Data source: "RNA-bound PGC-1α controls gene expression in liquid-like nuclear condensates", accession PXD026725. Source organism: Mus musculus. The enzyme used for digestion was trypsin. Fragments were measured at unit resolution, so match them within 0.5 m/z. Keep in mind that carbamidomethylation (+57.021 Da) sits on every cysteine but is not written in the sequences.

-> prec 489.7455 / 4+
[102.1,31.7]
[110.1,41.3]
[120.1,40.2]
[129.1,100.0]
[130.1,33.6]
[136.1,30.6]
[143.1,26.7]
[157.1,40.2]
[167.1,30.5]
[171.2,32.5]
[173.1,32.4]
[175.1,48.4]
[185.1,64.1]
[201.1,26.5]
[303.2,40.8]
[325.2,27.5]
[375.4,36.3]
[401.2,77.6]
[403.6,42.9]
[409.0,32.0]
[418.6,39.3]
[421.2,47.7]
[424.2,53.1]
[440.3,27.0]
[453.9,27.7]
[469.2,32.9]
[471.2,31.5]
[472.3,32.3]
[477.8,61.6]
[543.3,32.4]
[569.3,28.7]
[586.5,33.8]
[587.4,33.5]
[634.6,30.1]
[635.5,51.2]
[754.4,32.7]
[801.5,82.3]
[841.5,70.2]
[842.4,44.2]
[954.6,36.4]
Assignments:
y1 +R	175.1
y2 +K	303.2
y3 +H	440.3
y4 +E	569.3
y6 +NA	754.4
y7 +S	841.5
y8 +L	954.6
y9²⁺ +M	543.3
y11²⁺ +PS	635.5
y11³⁺	424.2
b4²⁺	201.1
y1-H2O	157.1
b5-H2O	469.2
y2-H2O²⁺ or b3-H2O²⁺	143.1
imm H	110.1
y7 13C	842.4
Best match: TNSPSISPSMLSNAEHKR
Confidence in the match: almost certain, 98%
Mods: none
Theoretical neutral mass: 1954.9531 Da
Precursor mass error: -0.1 ppm
Intensity explained: 38%
Observed mass: 1954.953 Da
Order not fixed by the main ion series: T1-P4, S5-S7, P8-S9, N13-A14